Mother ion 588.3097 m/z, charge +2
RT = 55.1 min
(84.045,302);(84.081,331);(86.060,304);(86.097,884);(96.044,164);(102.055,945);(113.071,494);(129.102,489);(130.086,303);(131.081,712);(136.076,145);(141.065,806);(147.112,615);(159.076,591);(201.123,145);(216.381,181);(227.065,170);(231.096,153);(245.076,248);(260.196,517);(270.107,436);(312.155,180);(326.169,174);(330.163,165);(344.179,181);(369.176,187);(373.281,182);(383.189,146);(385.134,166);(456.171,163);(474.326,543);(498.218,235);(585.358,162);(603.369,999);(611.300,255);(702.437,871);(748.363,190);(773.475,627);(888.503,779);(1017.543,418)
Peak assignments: 147.11: y1 +K; 260.20: y2 +I; 373.28: y3 +I; 474.33: y4 +T; 603.37: y5 +E; 702.44: y6 +V; 773.48: y7 +A; 888.50: y8 +D; 1017.54: y9 +E; 159.08: b2 +GT; 129.10: y1-H2O; 130.09: y1-NH3; 585.36: y5-H2O; 141.07: b2-H2O; 270.11: b3-H2O; 385.13: b4-H2O; 456.17: b5-H2O; 131.08: a2; 227.07: int(ED-H2O); 231.10: int(TE); 245.08: int(ED); 312.16: int(VET-H2O); 326.17: int(ETI-H2O); 330.16: int(VET); 344.18: int(ETI); 84.05: immonium E-H2O; 84.08: immonium K-NH3; 86.10: immonium L/I; 102.06: immonium E
Candidates, best first: {"GTEDAVETIIK": "very strong"}
Molecular formula: C50H86N12O20; Calculated mass: 1174.6081 Da; Error: -2.8 ppm; Cleavages seen: 9 of 10; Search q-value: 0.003; Protein's organism: Streptococcus mutans; Measured neutral mass: 1174.605 Da; Peptide ends: one end was not made by the enzyme

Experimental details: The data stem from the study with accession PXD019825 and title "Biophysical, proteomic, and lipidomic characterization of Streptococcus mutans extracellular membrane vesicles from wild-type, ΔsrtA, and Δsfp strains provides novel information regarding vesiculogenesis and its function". The sample originates from Streptococcus mutans serotype C. Sample details: material: cytoplasmic membrane; medium: Terleckyj defined medium; genotype: srtA deletion. Enzymatic digestion was performed using trypsin. Mass spectrometer used: Q Exactive HF.